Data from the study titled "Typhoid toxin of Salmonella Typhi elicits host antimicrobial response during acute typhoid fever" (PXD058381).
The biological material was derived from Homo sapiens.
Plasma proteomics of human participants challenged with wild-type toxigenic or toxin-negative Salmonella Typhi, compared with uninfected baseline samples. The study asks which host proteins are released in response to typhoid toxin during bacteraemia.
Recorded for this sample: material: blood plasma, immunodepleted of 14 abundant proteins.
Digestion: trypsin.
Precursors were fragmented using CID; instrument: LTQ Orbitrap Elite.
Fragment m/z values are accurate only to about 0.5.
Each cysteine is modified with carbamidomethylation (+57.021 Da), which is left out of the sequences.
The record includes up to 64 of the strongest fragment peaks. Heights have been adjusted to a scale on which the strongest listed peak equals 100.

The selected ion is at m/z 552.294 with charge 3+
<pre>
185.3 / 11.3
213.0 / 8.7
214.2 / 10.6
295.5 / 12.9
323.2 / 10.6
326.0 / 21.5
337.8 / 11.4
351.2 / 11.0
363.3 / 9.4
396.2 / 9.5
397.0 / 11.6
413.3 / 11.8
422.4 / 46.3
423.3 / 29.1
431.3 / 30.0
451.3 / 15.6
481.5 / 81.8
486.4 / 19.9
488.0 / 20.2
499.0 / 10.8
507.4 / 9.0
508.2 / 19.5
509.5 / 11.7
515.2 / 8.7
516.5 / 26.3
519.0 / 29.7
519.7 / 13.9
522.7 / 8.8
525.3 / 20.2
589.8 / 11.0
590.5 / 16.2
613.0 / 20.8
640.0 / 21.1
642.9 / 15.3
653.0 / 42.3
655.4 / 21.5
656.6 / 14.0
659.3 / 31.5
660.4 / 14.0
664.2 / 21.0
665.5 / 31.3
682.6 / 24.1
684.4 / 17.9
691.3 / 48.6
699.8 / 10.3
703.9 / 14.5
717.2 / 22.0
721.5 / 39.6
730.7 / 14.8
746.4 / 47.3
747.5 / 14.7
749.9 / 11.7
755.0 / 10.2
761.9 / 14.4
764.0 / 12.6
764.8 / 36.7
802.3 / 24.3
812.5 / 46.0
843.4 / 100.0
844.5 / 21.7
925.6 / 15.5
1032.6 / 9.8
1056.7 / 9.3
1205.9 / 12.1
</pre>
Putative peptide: (+27.99)-KGHVSFKPSLDQQR
ID confidence: 60%
Competing matches: K(+27.99)GHVSFKPSLDQQR 20%
Positional isomers that this scan does not fully resolve.
Neutral mass: 1653.860 Da
Fragment ions (best match): 843.4: y7+; 481.5: y12+++; 746.4: y6+; 422.4: y7++; 812.5: b7+; 653.0: y11++; 721.5: y12++; 659.3: y5+; 431.3: y3+; 844.5: y7+ isotope; 613.0: b11++; 486.4: y8++; 684.4: b6+; 747.5: y6+ isotope; 660.4: y5+ isotope; 413.3: y7-H2O++ or y3-H2O+; 749.9: y13++; 351.2: b3+; 499.0: b9++; 323.2: a3+; 214.2: b2+